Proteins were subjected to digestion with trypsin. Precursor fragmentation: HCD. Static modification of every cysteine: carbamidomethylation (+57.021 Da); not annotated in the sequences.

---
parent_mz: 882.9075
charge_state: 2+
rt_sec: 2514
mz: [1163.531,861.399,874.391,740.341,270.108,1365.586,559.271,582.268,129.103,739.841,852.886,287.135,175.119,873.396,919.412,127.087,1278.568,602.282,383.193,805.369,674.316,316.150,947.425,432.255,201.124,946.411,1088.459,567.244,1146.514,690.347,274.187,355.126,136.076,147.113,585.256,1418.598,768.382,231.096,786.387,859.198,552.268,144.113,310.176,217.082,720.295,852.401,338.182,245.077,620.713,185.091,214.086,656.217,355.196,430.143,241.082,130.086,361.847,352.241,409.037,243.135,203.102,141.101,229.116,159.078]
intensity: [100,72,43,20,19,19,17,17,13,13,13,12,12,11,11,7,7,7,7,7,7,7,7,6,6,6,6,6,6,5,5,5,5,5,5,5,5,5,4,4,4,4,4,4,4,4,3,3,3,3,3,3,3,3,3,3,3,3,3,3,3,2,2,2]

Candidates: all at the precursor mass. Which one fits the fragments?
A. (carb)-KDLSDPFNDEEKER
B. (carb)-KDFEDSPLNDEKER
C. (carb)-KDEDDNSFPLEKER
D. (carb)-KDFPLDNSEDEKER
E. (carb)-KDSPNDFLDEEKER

Best fit: A

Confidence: 99%
Peak labels:
y9 1163.531
parent-17^2 874.391
y12^2 iso1 740.341
b2-17 270.108
y11 1365.586
y9^2 582.268
y12^2 739.841
b2 287.135
y1 175.119
y7 919.412
y10 1278.568
b5 602.282
b3-17 383.193
y6 805.369
int DLS 316.150
y3 432.255
int LS 201.124
y9-17 1146.514
y5 690.347
b5-17 585.256
a1 144.113
int DE-28 217.082
int DE 245.077
int DL 229.116